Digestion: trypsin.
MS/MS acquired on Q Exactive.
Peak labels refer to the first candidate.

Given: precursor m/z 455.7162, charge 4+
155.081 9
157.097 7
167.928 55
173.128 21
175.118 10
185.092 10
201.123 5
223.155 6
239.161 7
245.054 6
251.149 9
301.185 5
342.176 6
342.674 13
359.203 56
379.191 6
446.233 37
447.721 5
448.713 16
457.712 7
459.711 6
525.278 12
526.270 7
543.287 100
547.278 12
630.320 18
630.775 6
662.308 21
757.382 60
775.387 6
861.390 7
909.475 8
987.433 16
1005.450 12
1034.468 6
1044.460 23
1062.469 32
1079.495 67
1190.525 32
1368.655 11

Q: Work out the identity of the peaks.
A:
y1 +R: 175.118
y3 +PS: 359.203
y4 +S: 446.233
y5 +P: 543.287
y6 +S: 630.320
b2 +SL: 201.123
b9: 861.390
b10^2+ +G: 459.711
b11 +S: 1005.450
b12 +G: 1062.469
b13 +Q: 1190.525
y3-NH3: 342.176
y5-H2O: 525.278
b11-H2O: 987.433
b12-H2O: 1044.460
b14-NH3^2+: 630.775
a2: 173.128
a12: 1034.468
int(SP-CO): 157.097
int(SP): 185.092

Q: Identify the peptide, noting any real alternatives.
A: SLGHGQHGSGSGQSPSPSR (almost certain)

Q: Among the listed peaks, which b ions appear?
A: b2, b9, b10, b11, b12 and b13.

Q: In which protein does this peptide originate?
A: Hornerin (HRNR, Q86YZ3), residues 993 to 1011.